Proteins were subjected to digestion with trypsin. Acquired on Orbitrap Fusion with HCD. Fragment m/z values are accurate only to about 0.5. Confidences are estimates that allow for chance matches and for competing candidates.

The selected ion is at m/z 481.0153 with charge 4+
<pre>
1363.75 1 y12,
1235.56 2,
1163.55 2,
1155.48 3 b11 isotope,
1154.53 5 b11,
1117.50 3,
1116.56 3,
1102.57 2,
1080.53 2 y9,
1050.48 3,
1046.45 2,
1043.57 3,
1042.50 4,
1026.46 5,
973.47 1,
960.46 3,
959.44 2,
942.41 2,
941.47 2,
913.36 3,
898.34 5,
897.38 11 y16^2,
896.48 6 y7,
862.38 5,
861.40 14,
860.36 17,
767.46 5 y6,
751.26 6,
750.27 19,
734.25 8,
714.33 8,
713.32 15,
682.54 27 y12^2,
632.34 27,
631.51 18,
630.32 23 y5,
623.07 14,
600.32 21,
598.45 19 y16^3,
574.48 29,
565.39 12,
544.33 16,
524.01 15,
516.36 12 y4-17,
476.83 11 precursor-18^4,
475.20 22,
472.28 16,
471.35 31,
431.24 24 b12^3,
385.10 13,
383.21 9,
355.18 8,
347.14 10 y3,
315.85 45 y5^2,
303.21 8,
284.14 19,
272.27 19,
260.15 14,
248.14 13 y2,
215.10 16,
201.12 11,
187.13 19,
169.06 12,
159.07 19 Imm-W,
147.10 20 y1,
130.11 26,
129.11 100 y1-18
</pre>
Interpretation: KLGMKPGEAIEHPWVTK
Estimated probability: 0.99
Runners-up: none found
Monoisotopic mass: 1920.0291 Da
Error: +1.5 ppm
Explained intensity: 40%
Bond coverage: 9 of 16
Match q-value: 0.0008
Stretches of unproven order: L2-K5, P6-E8, A9-I10, P13-W14